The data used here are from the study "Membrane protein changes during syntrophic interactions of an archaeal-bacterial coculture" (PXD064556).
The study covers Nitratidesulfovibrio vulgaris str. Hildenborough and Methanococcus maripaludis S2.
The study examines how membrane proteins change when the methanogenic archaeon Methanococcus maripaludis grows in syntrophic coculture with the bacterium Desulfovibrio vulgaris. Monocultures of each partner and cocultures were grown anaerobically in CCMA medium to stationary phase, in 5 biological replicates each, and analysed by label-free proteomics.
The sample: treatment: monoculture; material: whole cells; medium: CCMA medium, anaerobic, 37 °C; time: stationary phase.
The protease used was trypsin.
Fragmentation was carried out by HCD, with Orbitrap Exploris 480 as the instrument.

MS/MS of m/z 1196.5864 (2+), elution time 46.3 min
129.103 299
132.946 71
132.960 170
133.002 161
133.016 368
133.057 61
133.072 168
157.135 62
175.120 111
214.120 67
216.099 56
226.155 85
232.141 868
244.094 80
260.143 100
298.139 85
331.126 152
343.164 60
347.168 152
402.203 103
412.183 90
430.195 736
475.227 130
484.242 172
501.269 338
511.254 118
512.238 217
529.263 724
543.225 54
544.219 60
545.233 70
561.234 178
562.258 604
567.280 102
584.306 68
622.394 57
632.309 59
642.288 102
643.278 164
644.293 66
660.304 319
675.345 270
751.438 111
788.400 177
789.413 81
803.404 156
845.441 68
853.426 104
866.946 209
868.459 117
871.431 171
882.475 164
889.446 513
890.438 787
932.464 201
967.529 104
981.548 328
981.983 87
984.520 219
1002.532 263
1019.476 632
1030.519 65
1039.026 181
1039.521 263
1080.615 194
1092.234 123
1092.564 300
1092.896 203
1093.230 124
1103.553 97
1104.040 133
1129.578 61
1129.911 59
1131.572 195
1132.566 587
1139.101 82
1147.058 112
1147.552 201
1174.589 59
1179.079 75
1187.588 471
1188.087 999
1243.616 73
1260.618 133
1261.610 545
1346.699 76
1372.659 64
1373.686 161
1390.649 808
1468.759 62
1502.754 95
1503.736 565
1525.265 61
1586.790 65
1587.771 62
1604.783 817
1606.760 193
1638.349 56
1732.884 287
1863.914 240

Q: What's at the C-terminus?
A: R, arginine.

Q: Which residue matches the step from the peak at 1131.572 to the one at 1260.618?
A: The gap equals 129.046 and corresponds to glutamate (E), which has a residue mass of 129.043.

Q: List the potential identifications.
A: VSENVMKTIEEIESQISQDGR [firm]

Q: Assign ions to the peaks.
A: 175.120 -> y1, 214.120 -> internal NV, 216.099 -> internal SQ, 232.141 -> y2, 244.094 -> internal EN, 260.143 -> internal MK, 298.139 -> b3-H2O, 331.126 -> internal SEN, 343.164 -> internal ENV, 347.168 -> y3, 402.203 -> a4, 412.183 -> b4-H2O, 430.195 -> b4, 475.227 -> y4, 501.269 -> a5, 511.254 -> b5-H2O, 512.238 -> b5-NH3, 529.263 -> b5, 545.233 -> y5-NH3, 562.258 -> y5, 632.309 -> a6, 642.288 -> b6-H2O, 643.278 -> b6-NH3, 660.304 -> b6, 675.345 -> y6, 788.400 -> b7, 803.404 -> y7, 866.946 -> y15^2, 871.431 -> b8-H2O, 889.446 -> b8, 890.438 -> y8, 932.464 -> y16^2, 984.520 -> b9-H2O, 1002.532 -> b9, 1019.476 -> y9, 1039.026 -> y18^2, 1039.521 -> y18^2 isotope, 1103.553 -> y19^2, 1131.572 -> b10, 1132.566 -> y10, 1147.058 -> y20^2, 1147.552 -> y20^2 isotope, 1187.588 -> prec-H2O^2, 1188.087 -> prec-NH3^2, 1260.618 -> b11, 1261.610 -> y11, 1373.686 -> b12, 1390.649 -> y12, 1502.754 -> b13, 1503.736 -> y13, 1586.790 -> y14-H2O, 1587.771 -> y14-NH3, 1604.783 -> y14, 1732.884 -> y15, 1863.914 -> y16

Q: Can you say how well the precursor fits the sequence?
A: theoretical_mz=1196.5867; error=-0.2 ppm.

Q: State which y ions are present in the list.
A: y1, y2, y3, y4, y5, y6, y7, y8, y9, y10, y11, y12, y13, y14, y15, y16, y18, y19 and y20.